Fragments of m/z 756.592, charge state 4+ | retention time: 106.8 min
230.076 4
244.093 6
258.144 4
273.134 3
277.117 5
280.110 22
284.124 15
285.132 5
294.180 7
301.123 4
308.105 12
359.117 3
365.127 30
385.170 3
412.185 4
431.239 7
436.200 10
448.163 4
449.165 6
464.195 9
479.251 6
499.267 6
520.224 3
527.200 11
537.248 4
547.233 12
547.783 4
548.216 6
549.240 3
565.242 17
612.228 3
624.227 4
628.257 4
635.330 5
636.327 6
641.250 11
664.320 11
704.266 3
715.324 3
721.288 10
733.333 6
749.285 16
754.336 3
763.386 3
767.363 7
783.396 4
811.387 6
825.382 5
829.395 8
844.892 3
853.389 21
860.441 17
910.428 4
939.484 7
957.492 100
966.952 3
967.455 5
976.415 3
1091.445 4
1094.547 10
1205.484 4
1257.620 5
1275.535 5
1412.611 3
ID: C(cam)FGVTPADQDNIGDFEYHPPQGFHFK (0.99)
Modifications: carbamidomethylation on C1
Matched intensity: 75%
Cleavages seen: 18 of 25
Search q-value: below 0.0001
Source protein: ATP1B (MEDL_16794, A0A8S3R2X9)
Protein positions: 230-255
Precursor neutral mass: 3022.339 Da
What each peak is:
230.08 → internal DN
244.09 → internal DQ
258.14 → internal GVT
277.12 → internal FE
280.11 → a2+
284.12 → internal PAD
285.13 → internal FH
294.18 → y2+
308.11 → b2+
359.12 → internal DQD
365.13 → b3+
385.17 → internal TPAD
431.24 → y3+
436.20 → a4+
449.17 → internal GDFE
464.20 → b4+
479.25 → y8++
537.25 → a5+
547.23 → b5-H2O+
547.78 → y9++
565.24 → b5+
635.33 → y5+
641.25 → internal PADQDN
664.32 → internal PPQGFH
715.32 → b7-H2O+
733.33 → b7+
763.39 → y6+
767.36 → y12++
853.39 → y14++
860.44 → y7+
957.49 → y8+
966.95 → y16++
967.46 → y16++ iso1
976.42 → b9+
1091.45 → b10+
1094.55 → y9+
1205.48 → b11+
1257.62 → y10+

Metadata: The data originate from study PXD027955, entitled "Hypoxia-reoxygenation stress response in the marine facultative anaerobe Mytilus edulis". Species of origin: Mytilus edulis. The sample: material: digestive gland mitochondria; extract: phosphoprotein enrichment; treatment: hypoxia-reoxygenation (10 min anoxia, 15 min reoxygenation). Proteins were subjected to digestion with trypsin. The measurements were made on Q Exactive.